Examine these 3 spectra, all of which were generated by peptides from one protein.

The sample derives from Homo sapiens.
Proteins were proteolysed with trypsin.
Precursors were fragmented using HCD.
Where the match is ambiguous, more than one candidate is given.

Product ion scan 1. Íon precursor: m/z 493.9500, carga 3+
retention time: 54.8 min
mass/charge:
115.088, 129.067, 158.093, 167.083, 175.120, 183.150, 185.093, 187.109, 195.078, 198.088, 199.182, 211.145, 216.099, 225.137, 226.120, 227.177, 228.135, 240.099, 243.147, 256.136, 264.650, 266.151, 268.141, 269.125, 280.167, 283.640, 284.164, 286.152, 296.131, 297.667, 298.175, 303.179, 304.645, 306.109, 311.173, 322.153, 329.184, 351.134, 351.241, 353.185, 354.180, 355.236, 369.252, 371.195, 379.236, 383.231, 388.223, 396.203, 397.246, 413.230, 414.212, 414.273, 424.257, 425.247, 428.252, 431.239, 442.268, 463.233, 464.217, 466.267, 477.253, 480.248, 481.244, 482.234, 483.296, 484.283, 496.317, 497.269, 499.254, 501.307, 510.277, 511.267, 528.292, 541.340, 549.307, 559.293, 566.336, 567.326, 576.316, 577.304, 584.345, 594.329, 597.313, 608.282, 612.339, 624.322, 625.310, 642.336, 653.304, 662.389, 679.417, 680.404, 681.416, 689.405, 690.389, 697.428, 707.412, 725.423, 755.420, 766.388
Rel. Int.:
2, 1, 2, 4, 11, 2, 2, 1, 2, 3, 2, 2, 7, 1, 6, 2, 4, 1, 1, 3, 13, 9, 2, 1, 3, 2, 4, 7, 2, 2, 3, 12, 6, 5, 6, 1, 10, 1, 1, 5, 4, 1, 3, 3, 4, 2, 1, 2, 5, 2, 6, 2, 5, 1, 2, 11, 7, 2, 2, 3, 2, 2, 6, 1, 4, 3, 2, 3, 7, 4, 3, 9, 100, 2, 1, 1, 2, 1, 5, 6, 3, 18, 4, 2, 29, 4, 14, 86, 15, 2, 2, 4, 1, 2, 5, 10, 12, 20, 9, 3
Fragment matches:
175.120 y1
303.179 y2
431.239 y3
528.292 y4
264.650 y4(2+)
642.336 y5
755.420 y6
211.145 b2
298.175 b3
397.246 b4
484.283 b5
612.339 b6
725.423 b7
158.093 y1-NH3
286.152 y2-NH3
413.230 y3-H2O
414.212 y3-NH3
511.267 y4-NH3
256.136 y4-NH3(2+)
625.310 y5-NH3
280.167 b3-H2O
379.236 b4-H2O
466.267 b5-H2O
594.329 b6-H2O
707.412 b7-H2O
183.150 a2
369.252 a4
584.345 a6
697.428 a7
167.083 int PS-H2O
185.093 int PS
187.109 int SV
198.088 int SQ-H2O
199.182 int LI-CO
216.099 int SQ
226.120 int PQ
227.177 int LI
228.135 int IN
266.151 int PSV-H2O
284.164 int PSV
311.173 int SQL-H2O
329.184 int SQL
354.180 int PQQ
355.236 int QLI
371.195 int PSVS
428.252 int VSQL
442.268 int SQLI
499.254 int PSVSQ
Peptide matches:
- LPSVSQLINPQQR	99%

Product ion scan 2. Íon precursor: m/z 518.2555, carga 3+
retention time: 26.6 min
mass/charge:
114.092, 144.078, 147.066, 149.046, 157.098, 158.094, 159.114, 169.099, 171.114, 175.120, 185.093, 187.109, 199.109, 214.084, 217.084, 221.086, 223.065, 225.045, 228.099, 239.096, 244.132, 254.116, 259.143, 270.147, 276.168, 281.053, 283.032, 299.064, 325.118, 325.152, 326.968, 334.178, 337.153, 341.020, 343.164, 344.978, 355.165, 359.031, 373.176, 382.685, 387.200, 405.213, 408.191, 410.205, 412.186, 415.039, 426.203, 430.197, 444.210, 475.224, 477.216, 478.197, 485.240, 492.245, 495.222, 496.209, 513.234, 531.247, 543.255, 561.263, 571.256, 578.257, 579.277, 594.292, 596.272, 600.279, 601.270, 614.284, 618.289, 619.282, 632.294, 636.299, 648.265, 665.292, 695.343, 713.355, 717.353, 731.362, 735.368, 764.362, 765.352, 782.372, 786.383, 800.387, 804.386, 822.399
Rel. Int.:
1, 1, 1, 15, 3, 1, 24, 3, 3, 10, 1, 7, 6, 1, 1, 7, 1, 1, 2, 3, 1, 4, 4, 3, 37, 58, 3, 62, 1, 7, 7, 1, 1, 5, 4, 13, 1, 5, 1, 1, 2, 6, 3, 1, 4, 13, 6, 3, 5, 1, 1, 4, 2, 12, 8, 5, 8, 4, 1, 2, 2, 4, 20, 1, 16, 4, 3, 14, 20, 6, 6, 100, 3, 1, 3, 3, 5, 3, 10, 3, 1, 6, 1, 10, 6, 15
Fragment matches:
175.120 y1
276.168 y2
405.213 y3
492.245 y4
579.277 y5
636.299 y6
735.368 y7
822.399 y8
199.109 b2
373.176 b4
444.210 b5
531.247 b6
632.294 b7
731.362 b8
158.094 y1-NH3
259.143 y2-NH3
387.200 y3-H2O
561.263 y5-H2O
618.289 y6-H2O
717.353 y7-H2O
804.386 y8-H2O
355.165 b4-H2O
426.203 b5-H2O
513.234 b6-H2O
614.284 b7-H2O
713.355 b8-H2O
800.387 b9-H2O
171.114 a2
157.098 int VG
159.114 int VS-CO
169.099 int VS-H2O
185.093 int PS
187.109 int VS
217.084 int SE
244.132 int SVG
343.164 int PSSA
430.197 int PSSAS
Peptide matches:
- TPSSASTVSVGSSETR	99%

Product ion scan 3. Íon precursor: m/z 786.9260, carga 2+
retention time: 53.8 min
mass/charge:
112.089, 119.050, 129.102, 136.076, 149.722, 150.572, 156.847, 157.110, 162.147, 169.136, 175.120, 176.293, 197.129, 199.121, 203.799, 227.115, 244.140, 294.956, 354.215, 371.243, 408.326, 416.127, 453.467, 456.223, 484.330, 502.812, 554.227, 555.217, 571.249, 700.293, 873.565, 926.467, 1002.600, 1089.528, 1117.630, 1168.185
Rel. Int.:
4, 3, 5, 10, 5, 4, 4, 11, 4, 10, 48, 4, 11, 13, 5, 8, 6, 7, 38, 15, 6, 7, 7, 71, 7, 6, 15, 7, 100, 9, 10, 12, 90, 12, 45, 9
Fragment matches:
175.120 y1
371.243 y3
484.330 y4
873.565 y7
1002.600 y8
1117.630 y9
244.140 b2
456.223 b4
571.249 b5
700.293 b6
926.467 b8
1089.528 b9
157.110 y1-H2O
354.215 y3-NH3
227.115 b2-NH3
554.227 b5-NH3
169.136 int PV-CO
197.129 int PV
112.089 immonium R-NH3
136.076 immonium Y
Peptide matches:
- RSPDDELLYLPVR	99%

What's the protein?
Tumor protein 63 (TP63, Q9H3D4).

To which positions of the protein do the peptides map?
RSPDDELLYLPVR (394-406), LPSVSQLINPQQR (475-487), TPSSASTVSVGSSETR (619-634).

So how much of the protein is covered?
The peptides include 42 of the 680 residues of the protein (6%).